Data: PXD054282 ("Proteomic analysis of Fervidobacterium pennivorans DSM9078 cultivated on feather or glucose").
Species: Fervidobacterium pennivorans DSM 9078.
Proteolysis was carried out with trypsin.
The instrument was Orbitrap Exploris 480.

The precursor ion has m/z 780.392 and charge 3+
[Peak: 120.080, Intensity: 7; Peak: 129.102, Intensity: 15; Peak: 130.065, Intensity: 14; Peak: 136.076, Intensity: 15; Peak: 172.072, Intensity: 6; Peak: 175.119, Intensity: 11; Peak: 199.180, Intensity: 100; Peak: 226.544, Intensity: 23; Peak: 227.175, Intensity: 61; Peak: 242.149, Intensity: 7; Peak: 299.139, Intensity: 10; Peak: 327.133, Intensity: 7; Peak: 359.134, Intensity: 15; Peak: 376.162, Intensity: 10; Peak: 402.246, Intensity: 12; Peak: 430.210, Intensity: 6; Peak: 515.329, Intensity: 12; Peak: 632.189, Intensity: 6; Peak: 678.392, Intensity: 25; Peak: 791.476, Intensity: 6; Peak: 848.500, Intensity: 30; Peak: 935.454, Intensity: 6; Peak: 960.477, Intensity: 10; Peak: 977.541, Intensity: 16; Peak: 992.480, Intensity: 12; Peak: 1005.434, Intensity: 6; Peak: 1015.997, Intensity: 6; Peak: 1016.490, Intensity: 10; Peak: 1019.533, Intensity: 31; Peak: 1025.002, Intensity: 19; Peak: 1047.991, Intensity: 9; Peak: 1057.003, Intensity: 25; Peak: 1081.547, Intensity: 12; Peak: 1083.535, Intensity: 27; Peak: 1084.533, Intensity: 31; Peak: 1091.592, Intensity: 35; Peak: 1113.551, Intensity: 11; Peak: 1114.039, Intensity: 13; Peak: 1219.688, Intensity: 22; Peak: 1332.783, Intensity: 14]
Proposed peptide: ILEDEM[Oxidation]EMLKNEGLYINIR - 65%; else ILEDEMEM[Oxidation]LKNEGLYINIR - 30%
The site of the modification is ambiguous.
Organism: Fervidobacterium pennivorans | Measured neutral mass: 2338.154 Da
Assignments (top candidate): 175.119 y1+; 402.246 y3+; 515.329 y4+; 678.392 y5+; 791.476 y6+; 848.500 y7+; 977.541 y8+; 1091.592 y9+; 1219.688 y10+; 992.480 y16++; 1057.003 y17++; 1113.551 y18++; 227.175 b2+; 960.477 y16-CH4SO++; 1025.002 y17-CH4SO++; 1047.991 y17-H2O++; 1081.547 y18-CH4SO++; 199.180 a2+; 136.076 imm. Y